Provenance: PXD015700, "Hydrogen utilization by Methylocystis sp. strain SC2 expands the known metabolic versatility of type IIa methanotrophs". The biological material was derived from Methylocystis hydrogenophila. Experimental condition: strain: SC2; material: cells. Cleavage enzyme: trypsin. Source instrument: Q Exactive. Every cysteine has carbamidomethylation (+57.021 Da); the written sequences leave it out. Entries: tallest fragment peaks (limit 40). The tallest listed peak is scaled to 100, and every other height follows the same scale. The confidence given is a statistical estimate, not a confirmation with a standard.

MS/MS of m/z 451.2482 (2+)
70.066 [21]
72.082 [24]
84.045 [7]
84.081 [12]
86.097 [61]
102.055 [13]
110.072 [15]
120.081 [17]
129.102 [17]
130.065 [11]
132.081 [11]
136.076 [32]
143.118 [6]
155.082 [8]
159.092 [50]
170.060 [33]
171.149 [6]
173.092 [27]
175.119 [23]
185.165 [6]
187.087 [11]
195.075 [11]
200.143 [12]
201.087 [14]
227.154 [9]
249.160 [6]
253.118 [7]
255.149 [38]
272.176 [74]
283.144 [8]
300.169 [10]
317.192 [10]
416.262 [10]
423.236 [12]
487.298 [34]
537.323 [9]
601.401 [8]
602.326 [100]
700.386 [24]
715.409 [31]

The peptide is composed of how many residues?
The peptide has 8 residues.

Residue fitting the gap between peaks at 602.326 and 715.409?
The separation is 113.083, consistent with leucine or isoleucine (L/I) at residue mass 113.084.

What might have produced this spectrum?
WIDAVAAR
Reliability: confident, 99%

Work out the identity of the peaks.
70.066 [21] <?>
72.082 [24] <imm. V>
84.045 [7] <?>
84.081 [12] <?>
86.097 [61] <imm. L/I>
102.055 [13] <?>
110.072 [15] <?>
120.081 [17] <?>
129.102 [17] <?>
130.065 [11] <?>
132.081 [11] <?>
136.076 [32] <?>
143.118 [6] <?>
155.082 [8] <?>
159.092 [50] <imm. W>
170.060 [33] <?>
171.149 [6] <?>
173.092 [27] <?>
175.119 [23] <y1>
185.165 [6] <?>
187.087 [11] <?>
195.075 [11] <?>
200.143 [12] <?>
201.087 [14] <?>
227.154 [9] <?>
249.160 [6] <?>
253.118 [7] <?>
255.149 [38] <?>
272.176 [74] <a2>
283.144 [8] <?>
300.169 [10] <b2>
317.192 [10] <y3>
416.262 [10] <y4>
423.236 [12] <?>
487.298 [34] <y5>
537.323 [9] <?>
601.401 [8] <?>
602.326 [100] <y6>
700.386 [24] <?>
715.409 [31] <y7>

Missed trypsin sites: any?
None present.

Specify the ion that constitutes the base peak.
The signal at m/z 602.326 corresponds to y6, namely the last 6 residues (DAVAAR), charge 1+.